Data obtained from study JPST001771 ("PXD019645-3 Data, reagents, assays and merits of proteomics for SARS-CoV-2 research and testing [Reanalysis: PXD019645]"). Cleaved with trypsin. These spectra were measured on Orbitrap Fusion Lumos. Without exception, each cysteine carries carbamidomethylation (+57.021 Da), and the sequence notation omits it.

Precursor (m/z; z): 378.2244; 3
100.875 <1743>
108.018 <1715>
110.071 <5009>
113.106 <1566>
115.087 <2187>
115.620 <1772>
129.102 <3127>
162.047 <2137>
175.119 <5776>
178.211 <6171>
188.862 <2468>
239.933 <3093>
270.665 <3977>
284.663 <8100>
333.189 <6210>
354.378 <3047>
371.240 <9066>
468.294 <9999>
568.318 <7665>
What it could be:
1. KRGEPPPPVR, probability 0.90
Elemental formula: C50H85N17O13
Calculated mass: 1131.6513 Da
Precursor error: +0.1 ppm
Bond coverage: 4 of 9
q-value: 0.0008
Assignments: {"175.12": "y1", "284.66": "b5²⁺", "333.19": "b6²⁺", "371.24": "y3", "468.29": "y4", "568.32": "b5"}